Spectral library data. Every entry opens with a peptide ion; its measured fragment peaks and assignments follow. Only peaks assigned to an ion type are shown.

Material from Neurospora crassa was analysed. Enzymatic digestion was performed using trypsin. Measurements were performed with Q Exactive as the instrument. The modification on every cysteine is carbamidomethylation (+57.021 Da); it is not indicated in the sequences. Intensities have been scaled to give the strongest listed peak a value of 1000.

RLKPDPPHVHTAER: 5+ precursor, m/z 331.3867
1) 102.055 <204> <E immonium>
2) 110.072 <1000> <H immonium>
3) 112.087 <192> <R-NH3 immonium>
4) 127.087 <25> <b2-NH3 2+>
5) 157.109 <189> <y1-H2O>
6) 158.093 <71> <y1-NH3>
7) 175.119 <683> <y1>
8) 176.120 <24> <y1 M+1>
9) 242.199 <194> <a2>
10) 253.166 <26> <b2-NH3>
11) 270.193 <188> <b2>
12) 296.683 <26> <b5-H2O 2+>
13) 298.152 <30> <y5-H2O 2+>
14) 304.163 <125> <y2>
15) 305.687 <73> <b5 2+>
16) 307.158 <37> <y5 2+>
17) 354.213 <81> <b6 2+>
18) 375.200 <180> <y3>
19) 398.287 <102> <b3>
20) 425.222 <124> <y7 2+>
21) 431.240 <44> <internal PPHV>
22) 464.738 <70> <y8-H2O 2+>
23) 471.271 <43> <b8 2+>
24) 473.746 <137> <y8 2+>
25) 476.247 <139> <y4>
26) 522.271 <93> <y9 2+>
27) 595.294 <80> <y5-H2O>
28) 610.362 <72> <b5>
29) 613.307 <158> <y5>
30) 694.360 <26> <y6-H2O>
31) 712.371 <127> <y6>
32) 849.426 <39> <y7>
Confidence: secure, 99%